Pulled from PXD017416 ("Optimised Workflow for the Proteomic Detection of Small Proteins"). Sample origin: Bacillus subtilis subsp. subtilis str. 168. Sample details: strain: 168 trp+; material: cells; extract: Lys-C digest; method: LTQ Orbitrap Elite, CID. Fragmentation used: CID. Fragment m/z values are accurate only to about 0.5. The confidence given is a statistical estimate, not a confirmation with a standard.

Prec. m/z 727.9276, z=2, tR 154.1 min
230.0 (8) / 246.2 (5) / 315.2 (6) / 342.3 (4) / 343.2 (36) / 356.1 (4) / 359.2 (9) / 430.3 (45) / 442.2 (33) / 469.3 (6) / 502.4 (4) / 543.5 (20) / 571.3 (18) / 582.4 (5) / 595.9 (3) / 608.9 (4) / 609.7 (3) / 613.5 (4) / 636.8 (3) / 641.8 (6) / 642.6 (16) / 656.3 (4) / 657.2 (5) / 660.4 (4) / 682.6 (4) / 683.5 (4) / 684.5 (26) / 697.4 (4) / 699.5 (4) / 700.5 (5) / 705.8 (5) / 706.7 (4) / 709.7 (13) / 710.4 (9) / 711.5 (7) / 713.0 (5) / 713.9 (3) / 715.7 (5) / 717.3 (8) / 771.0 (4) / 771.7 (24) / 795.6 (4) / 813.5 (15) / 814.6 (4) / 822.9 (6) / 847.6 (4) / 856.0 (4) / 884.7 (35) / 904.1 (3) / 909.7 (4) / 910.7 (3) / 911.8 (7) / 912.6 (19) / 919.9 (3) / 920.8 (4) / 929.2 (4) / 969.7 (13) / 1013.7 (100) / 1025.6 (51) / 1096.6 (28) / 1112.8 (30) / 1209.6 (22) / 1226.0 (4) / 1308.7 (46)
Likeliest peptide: [Carbamyl]-DALVEIEVIALVK (0.90)
Mods: carbamylation on the N-terminus
Elemental formula: C66H115N15O21
Monoisotopic mass: 1453.8392 Da
From protein: 2-iminobutanoate/2-iminopropanoate deaminase (ridA, P37552)
Precursor neutral mass: 1453.841 Da
Peak assignments: b2 at 230.0, y2 at 246.2, a3 at 315.2, y3-17 at 342.3, b3 at 343.2, y3 at 359.2, y4 at 430.3, b4 at 442.2, y5 at 543.5, b5 at 571.3, y11(2+) at 613.5, y6 at 642.6, b6 at 684.5, y7 at 771.7, b7 at 813.5, b7 13C at 814.6, y8 at 884.7, b8 at 912.6, y9 at 1013.7, b9 at 1025.6, b10 at 1096.6, y10 at 1112.8, b11 at 1209.6, b12 at 1308.7